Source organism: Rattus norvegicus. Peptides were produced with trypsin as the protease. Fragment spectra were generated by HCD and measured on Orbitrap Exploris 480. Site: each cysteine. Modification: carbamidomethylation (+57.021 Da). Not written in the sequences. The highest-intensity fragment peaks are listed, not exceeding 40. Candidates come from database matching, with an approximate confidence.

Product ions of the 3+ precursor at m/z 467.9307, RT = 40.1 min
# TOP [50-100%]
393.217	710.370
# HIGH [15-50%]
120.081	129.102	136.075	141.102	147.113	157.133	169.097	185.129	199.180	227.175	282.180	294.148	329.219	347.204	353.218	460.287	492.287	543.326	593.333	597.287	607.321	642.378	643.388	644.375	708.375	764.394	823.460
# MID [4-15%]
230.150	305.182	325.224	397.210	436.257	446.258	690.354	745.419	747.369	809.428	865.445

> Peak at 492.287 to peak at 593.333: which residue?
They sit 101.046 apart, and that matches threonine (T) (residue mass 101.048).

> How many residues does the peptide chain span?
Residues: 14.

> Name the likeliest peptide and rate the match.
LAPALATGNTVVM(+15.99)K (99%)

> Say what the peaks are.
  129.10 y1-H2O
  147.11 y1
  157.13 a2
  185.13 b2
  230.15 y2-CH4SO
  282.18 b3
  294.15 y2
  325.22 a4
  329.22 y3-CH4SO
  353.22 b4
  393.22 y3
  492.29 y4
  593.33 y5
  690.35 y6-NH3
  747.37 y7-NH3
  764.39 y7
  865.45 y8

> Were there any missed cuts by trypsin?
None present.

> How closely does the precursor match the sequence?
Error in ppm: +0.4 (calculated m/z 467.9305).

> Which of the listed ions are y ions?
y1, y2, y3, y4, y5, y7 and y8.